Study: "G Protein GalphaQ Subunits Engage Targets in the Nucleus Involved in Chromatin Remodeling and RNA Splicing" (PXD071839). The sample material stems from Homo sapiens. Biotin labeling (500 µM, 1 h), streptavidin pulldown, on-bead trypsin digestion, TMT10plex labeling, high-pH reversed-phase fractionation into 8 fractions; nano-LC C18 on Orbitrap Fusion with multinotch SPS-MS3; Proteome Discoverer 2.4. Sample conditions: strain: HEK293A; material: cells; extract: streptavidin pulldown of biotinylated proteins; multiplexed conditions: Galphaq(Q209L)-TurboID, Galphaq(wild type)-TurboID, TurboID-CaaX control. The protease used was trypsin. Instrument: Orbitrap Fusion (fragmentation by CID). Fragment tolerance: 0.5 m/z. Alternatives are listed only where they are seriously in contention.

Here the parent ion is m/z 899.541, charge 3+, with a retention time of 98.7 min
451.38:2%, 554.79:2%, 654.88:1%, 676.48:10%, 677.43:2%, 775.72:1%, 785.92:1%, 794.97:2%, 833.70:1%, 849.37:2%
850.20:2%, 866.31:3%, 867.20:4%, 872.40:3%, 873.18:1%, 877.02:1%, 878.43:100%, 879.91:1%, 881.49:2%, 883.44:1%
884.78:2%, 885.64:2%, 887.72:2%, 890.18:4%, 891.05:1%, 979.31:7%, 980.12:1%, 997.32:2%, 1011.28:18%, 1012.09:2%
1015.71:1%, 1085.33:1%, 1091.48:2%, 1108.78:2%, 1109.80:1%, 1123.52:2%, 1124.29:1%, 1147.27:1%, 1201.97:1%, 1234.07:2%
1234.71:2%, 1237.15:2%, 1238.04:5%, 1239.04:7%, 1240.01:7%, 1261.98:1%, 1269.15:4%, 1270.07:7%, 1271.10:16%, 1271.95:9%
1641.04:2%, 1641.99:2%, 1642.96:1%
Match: [+304.2071]-FK[+304.2071]MPEM[+15.9949]SIK[+304.2071]PQK[+304.2071]
Reliability: 55%
Other possibilities: [+304.2071]-FK[+304.2071]M[+15.9949]PEMSIK[+304.2071]PQK[+304.2071], probability 40%
These differ only in where the modification sits.
Protein match: Neuroblast differentiation-associated protein AHNAK (AHNAK, Q09666)
Observed mass: 2695.601 Da
Annotation, taking the likeliest candidate: 676.48 (y3), 1108.78 (y4), 1011.28 (b9(2+)), 677.43 (y3+i), 1109.80 (y4+i)